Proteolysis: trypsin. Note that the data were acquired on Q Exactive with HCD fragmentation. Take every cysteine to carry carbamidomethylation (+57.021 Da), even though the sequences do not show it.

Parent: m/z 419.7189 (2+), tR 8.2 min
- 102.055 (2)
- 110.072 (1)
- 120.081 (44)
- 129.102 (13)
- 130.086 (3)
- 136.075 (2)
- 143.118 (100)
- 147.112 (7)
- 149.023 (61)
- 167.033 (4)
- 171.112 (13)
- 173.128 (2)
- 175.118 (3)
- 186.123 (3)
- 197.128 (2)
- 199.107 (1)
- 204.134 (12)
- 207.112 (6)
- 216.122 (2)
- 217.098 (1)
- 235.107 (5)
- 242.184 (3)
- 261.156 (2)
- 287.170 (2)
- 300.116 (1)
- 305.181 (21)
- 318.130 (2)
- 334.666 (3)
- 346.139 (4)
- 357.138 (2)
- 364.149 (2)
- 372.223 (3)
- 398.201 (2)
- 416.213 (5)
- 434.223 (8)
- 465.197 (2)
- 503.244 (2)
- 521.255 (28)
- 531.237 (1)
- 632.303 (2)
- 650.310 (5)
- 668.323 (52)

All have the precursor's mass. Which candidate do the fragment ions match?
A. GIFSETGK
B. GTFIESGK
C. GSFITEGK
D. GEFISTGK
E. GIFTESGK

A, peptide GIFSETGK.

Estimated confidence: very strong
Assigned peaks:
- 102.055: imm E
- 120.081: imm F
- 129.102: y1-H2O
- 130.086: y1-NH3
- 143.118: a2
- 147.112: y1
- 171.112: b2
- 186.123: y2-H2O
- 204.134: y2
- 207.112: internal FS-CO
- 217.098: internal FS-H2O
- 235.107: internal FS
- 287.170: y3-H2O
- 300.116: internal SET-H2O
- 305.181: y3
- 318.130: internal SET
- 334.666: y6++
- 346.139: internal FSE-H2O
- 364.149: internal FSE
- 416.213: y4-H2O
- 434.223: y4
- 465.197: internal FSET
- 503.244: y5-H2O
- 521.255: y5
- 650.310: y6-H2O
- 668.323: y6